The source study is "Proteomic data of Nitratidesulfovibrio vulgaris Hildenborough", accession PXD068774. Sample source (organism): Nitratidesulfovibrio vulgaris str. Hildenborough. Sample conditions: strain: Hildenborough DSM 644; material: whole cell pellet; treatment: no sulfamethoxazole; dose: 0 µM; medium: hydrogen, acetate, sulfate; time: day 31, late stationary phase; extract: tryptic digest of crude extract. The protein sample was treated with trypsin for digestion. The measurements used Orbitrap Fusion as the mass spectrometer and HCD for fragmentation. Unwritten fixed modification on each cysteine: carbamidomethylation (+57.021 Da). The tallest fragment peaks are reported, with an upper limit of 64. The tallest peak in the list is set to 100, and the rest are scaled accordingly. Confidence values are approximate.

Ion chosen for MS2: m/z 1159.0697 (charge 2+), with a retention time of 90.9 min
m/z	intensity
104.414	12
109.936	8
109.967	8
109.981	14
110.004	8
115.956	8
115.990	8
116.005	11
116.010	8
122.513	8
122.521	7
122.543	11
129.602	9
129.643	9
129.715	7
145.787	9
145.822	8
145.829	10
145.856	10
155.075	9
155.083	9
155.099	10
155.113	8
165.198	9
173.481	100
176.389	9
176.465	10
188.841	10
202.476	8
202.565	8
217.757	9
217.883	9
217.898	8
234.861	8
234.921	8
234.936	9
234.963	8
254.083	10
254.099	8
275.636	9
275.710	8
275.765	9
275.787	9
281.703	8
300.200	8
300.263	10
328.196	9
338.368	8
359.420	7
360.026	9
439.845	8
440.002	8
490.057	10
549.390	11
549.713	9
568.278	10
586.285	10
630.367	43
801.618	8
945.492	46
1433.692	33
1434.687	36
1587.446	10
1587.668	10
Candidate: GSGVADVALNPNNYPSMPLAMAK [60%]
Fragment annotation: b7-H2O at 568.278 | b7 at 586.285 | y6 at 630.367 | y9 at 945.492 | y13 at 1433.692 | y13 isotope at 1434.687